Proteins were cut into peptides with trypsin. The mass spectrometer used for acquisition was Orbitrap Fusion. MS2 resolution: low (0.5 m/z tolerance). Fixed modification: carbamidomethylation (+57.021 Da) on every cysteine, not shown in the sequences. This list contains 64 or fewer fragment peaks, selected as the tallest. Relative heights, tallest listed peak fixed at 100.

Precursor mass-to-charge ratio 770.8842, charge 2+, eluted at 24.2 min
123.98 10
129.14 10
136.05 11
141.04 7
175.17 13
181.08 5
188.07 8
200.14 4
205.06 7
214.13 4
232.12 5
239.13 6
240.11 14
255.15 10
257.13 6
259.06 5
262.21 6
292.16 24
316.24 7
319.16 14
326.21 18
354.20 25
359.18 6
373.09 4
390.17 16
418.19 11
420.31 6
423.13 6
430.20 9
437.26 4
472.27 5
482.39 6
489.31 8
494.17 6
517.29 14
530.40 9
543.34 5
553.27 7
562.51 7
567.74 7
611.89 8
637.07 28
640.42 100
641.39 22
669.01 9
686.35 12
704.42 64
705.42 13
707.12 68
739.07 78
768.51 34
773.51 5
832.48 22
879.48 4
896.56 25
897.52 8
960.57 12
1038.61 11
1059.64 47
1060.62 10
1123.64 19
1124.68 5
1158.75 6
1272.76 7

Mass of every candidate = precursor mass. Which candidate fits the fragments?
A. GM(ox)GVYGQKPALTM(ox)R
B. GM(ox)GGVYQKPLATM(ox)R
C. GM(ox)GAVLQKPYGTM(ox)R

Selected: B, GM(ox)GGVYQKPLATM(ox)R. Matched ions (b and y): 9 for A, 15 for B and 6 for C.

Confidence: 0.99
Ions assigned:
136.05 immonium Y
175.17 y1+
188.07 b2-NH3+
205.06 b2+
262.21 b3+
319.16 b4+
390.17 a5+
418.19 b5+
423.13 y3+
494.17 y4+
553.27 a6+
562.51 y9++
611.89 y10++
640.42 y11++
669.01 y12++
686.35 y6-H2O+
704.42 y6+
705.42 y6+ 13C
832.48 y7+
960.57 y8+
1123.64 y9+
1124.68 y9+ 13C